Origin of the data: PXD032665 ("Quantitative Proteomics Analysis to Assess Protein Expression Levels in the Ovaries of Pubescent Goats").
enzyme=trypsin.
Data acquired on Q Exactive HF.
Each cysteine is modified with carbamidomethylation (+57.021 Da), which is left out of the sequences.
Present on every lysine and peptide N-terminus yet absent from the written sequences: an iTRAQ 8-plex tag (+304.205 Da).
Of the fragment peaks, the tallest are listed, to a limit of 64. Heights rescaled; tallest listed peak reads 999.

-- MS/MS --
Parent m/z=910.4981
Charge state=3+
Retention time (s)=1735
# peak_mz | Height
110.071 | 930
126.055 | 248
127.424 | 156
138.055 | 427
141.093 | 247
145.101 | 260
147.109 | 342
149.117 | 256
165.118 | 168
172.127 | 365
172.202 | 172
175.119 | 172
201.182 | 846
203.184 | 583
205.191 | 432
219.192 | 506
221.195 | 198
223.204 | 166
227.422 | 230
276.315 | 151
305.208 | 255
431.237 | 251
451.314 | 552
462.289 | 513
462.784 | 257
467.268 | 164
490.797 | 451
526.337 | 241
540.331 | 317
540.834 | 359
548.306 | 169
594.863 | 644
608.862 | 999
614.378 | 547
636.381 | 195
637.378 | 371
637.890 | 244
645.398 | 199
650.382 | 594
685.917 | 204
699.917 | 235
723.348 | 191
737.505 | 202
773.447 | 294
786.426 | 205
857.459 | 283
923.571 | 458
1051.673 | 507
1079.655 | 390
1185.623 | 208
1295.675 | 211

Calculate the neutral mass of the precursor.
The calculation (m/z − 1.00728) × 3 returns 2728.472 Da.

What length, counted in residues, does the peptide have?
The peptide has 17 residues.

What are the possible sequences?
* KADGVHTVEPTEAGDYK [very high]

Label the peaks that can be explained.
- 110.07: immonium H
- 305.21: cleaved tag
- 451.31: y1
- 462.29: b3 2+
- 490.80: b4 2+
- 540.33: b5 2+
- 540.83: b5 2+ isotope
- 608.86: b6 2+
- 614.38: y2
- 650.38: b7-H2O 2+
- 699.92: b8-H2O 2+
- 737.51: b1
- 773.45: b9 2+
- 786.43: y4
- 857.46: y5
- 923.57: b3
- 1079.66: b5